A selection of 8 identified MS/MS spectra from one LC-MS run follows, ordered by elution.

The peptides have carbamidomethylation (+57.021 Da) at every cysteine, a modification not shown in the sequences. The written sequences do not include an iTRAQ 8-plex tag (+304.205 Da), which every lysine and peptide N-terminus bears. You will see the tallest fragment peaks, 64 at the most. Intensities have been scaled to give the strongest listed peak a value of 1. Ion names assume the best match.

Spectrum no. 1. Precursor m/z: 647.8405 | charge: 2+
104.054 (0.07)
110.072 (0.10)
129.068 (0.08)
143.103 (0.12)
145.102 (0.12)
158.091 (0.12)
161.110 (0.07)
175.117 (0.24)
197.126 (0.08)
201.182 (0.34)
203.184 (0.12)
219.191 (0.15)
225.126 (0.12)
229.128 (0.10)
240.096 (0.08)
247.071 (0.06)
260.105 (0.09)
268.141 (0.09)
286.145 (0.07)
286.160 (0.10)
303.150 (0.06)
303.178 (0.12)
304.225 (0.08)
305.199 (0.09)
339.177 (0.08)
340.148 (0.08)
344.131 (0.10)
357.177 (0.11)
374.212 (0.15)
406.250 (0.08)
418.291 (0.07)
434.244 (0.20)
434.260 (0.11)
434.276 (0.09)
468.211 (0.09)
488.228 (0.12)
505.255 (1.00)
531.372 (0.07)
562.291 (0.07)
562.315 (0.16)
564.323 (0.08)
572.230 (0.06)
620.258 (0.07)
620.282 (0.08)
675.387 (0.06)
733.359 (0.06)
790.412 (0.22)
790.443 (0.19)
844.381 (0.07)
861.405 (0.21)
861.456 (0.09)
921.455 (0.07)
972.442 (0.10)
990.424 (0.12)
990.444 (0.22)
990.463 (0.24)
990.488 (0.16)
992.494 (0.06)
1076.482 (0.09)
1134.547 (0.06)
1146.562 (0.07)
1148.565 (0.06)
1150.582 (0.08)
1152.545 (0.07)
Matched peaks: {"y1": 175.117, "y3": 303.178, "y4": 374.212, "y5": 505.255, "y6": 620.282, "y7": 733.359, "y8": 861.405, "b1": 434.260, "b2": 562.315, "b3": 675.387, "b4": 790.412, "b5": 921.455, "b6": 992.494, "y1-NH3": 158.091, "y2-NH3": 229.128, "y3-NH3": 286.145, "y5-NH3": 488.228, "y8-NH3": 844.381, "a1": 406.250, "internal MAG": 260.105, "imm. M": 104.054}
ID: EQLDMAGAR, confident
Mods: only the fixed ones; Calculated mass: 1293.6654 Da

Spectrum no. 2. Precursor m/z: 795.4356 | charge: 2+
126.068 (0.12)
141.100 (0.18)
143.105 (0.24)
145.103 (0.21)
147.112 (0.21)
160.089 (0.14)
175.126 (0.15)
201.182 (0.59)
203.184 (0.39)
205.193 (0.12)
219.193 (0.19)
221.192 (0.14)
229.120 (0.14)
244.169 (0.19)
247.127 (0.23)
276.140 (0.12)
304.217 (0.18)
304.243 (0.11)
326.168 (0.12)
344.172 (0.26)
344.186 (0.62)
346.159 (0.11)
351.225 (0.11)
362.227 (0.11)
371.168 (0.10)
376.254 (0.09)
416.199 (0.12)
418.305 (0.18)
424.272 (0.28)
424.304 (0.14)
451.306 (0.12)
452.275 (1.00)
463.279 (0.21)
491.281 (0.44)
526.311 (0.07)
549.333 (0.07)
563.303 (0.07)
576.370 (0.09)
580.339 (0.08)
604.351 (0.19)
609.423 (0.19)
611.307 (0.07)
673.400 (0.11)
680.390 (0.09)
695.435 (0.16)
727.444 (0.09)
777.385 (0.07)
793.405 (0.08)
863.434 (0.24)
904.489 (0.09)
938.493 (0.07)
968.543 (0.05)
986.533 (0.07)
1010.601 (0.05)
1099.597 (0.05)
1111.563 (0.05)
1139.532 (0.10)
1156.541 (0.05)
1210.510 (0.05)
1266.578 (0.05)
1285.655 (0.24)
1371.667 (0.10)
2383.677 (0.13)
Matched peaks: {"y1": 451.306, "y7": 1099.597, "b1": 362.227, "b2": 491.281, "b3": 604.351, "b6": 863.434, "b8": 1139.532, "a2": 463.279, "a3": 576.370}
ID: GELSGDFEK, fairly confident
Mods: only the fixed ones; Calculated mass: 1588.8558 Da

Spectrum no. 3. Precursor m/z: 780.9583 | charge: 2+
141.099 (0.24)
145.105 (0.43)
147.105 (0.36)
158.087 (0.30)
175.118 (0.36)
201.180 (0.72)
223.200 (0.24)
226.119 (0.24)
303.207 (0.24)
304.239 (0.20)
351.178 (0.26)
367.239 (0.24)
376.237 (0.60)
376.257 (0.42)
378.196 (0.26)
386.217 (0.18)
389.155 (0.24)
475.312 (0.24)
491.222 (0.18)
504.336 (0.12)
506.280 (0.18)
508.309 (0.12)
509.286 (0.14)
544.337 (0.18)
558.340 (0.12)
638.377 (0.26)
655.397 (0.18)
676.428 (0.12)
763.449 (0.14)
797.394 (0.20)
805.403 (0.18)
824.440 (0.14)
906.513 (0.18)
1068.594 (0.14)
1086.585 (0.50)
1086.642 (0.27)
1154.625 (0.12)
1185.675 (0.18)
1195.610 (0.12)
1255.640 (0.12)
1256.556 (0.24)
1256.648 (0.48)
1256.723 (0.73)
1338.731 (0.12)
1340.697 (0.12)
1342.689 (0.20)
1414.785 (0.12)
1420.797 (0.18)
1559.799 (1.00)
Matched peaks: {"y1": 175.118, "y5": 558.340, "y6": 655.397, "y11": 1086.585, "y12": 1185.675, "b2": 475.312, "b7": 906.513, "y11-H2O": 1068.594, "b3-H2O": 544.337}
ID: AVSGSSLPVGINR, fairly confident
Mods: only the fixed ones; Calculated mass: 1559.8938 Da

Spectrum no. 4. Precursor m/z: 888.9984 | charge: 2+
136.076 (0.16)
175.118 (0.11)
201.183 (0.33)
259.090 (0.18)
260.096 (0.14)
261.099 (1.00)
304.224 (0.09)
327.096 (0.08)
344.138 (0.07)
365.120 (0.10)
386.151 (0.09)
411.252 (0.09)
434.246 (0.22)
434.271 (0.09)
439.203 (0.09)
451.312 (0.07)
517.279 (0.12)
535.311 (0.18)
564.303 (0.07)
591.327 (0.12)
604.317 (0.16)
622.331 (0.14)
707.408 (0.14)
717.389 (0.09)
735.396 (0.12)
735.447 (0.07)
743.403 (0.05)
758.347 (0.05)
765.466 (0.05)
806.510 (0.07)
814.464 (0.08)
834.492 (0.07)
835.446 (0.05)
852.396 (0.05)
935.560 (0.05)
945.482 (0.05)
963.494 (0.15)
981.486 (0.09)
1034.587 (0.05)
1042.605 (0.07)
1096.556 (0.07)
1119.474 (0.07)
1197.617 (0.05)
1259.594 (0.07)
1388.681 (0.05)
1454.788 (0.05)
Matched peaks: {"y1": 451.312, "y4": 814.464, "b2": 535.311, "b3": 622.331, "b5": 834.492, "b7": 1034.587, "b8": 1197.617, "b3-H2O": 604.317, "imm. Y": 136.076}
ID: ETSLVEAYEK, confident
Mods: only the fixed ones; Calculated mass: 1775.9767 Da; Species: Rattus norvegicus

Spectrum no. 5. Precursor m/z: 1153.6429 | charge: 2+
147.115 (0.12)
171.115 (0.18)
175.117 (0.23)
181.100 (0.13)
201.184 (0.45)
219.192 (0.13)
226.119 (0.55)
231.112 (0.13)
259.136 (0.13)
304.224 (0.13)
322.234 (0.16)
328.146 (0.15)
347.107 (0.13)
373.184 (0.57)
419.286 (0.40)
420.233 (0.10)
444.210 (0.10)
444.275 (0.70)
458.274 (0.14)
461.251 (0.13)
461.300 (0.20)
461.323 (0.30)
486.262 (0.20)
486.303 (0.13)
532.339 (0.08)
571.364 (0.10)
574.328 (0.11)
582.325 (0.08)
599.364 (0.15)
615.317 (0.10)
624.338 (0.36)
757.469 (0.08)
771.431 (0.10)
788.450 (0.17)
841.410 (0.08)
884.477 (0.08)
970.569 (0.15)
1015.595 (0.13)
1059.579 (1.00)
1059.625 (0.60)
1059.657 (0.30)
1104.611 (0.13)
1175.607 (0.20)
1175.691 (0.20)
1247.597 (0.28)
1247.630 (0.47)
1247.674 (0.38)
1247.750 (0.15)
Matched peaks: {"y1": 175.117, "y5": 461.251, "y6": 574.328, "y10": 1059.579, "b1": 461.323, "b4": 788.450, "b8": 1247.630, "y2-NH3": 259.136, "b4-NH3": 771.431, "internal PTE": 328.146, "internal PQF": 373.184}
ID: RPTEICADPQFIIGGATR, fairly confident
Mods: only the fixed ones; Calculated mass: 2305.2156 Da; Species: Rattus norvegicus

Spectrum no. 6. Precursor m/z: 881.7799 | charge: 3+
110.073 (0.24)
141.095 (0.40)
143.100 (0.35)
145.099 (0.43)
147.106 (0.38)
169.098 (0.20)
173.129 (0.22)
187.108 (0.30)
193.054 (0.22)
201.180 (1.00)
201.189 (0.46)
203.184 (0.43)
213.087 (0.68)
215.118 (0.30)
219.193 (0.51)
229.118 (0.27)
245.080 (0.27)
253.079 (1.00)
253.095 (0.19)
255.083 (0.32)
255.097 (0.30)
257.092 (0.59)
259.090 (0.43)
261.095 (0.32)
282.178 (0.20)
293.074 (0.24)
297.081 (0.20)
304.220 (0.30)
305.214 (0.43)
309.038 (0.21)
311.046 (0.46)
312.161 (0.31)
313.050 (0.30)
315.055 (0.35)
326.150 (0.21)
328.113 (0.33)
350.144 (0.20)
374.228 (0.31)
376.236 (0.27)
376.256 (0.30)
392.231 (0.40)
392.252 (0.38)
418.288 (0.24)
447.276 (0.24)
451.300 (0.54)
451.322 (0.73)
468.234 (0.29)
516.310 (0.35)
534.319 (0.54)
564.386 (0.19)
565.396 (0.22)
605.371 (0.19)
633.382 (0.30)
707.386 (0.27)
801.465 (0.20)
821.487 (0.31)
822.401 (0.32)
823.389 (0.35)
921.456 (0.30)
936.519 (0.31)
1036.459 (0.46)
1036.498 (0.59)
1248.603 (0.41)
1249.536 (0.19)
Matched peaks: {"y1": 451.322, "y4": 821.487, "y5": 936.519, "b1": 392.252, "b3": 707.386, "b4": 822.401, "b5": 921.456, "b6": 1036.498, "b8": 1248.603, "y6-H2O++": 516.310, "whole tag": 305.214}
ID: SWEDVDPDVCSLDEQLK, fairly confident
Mods: only the fixed ones; Calculated mass: 2642.2995 Da

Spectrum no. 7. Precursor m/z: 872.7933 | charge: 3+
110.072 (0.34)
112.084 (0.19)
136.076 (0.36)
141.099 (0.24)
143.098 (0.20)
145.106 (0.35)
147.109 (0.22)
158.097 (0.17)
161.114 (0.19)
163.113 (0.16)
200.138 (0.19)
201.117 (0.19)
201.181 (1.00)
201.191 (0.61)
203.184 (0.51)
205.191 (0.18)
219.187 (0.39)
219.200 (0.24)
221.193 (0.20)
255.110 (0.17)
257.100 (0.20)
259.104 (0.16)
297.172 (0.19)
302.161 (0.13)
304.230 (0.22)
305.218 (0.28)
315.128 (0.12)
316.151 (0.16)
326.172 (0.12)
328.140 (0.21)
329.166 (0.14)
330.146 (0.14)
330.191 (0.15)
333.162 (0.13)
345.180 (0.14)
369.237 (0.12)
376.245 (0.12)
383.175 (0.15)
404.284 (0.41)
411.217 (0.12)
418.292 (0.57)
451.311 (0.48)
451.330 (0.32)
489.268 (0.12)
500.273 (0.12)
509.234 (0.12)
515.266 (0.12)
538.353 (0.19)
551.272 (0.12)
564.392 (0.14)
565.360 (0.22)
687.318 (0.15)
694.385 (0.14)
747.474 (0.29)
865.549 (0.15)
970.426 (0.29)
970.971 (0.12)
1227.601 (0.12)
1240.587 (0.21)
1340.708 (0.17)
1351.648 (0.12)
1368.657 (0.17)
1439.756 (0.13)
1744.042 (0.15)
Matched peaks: {"y1": 451.311, "y2": 564.392, "b1": 418.292, "b2": 565.360, "b7": 1240.587, "b8": 1368.657, "b12++": 970.426, "b8-NH3": 1351.648, "imm. R-NH3": 112.084, "imm. Y": 136.076}
ID: LFECDRDQMYYNLLK, confident
Mods: only the fixed ones; Calculated mass: 2615.3337 Da; Species: Rattus norvegicus

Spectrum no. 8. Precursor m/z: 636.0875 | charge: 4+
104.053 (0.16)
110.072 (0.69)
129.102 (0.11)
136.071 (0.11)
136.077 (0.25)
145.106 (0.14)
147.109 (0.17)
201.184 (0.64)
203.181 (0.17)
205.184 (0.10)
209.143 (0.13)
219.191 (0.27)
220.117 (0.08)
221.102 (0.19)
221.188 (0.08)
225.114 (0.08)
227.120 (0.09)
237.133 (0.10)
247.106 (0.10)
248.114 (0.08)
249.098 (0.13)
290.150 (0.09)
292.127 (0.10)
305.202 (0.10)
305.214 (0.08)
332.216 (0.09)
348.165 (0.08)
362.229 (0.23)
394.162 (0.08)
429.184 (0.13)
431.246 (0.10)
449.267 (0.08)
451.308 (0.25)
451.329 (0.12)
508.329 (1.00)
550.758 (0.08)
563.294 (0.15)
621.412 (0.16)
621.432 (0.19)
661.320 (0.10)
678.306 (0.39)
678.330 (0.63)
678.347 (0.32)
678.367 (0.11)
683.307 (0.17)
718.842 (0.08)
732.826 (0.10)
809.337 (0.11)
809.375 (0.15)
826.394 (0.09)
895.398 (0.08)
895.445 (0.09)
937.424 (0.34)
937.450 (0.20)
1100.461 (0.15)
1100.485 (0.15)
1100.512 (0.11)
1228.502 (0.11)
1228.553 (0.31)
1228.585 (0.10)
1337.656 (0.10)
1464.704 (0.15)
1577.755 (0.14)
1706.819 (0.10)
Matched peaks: {"y3": 621.432, "b1": 362.229, "b2": 449.267, "b4": 678.330, "b5": 809.375, "b6": 937.424, "b7": 1100.512, "b8": 1228.553, "b9++": 683.307, "b10": 1464.704, "b11": 1577.755, "b12": 1706.819, "b4-NH3": 661.320, "b13-H2O++": 895.445, "internal YQH": 429.184, "imm. M": 104.053, "imm. H": 110.072, "imm. Y": 136.077, "whole tag": 305.214}
ID: GSNDMQYQHVIETLIGK, confident
Mods: only the fixed ones; Calculated mass: 2540.3518 Da; Species: Rattus norvegicus

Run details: The analysed material came from Rattus norvegicus. The sample: strain: Sprague-Dawley; material: whole brain tissue; time: 24 h after surgery; mixed groups: cecal ligation and puncture sepsis and sham surgery. For digestion, trypsin was used. The mass spectrometer was TripleTOF 5600.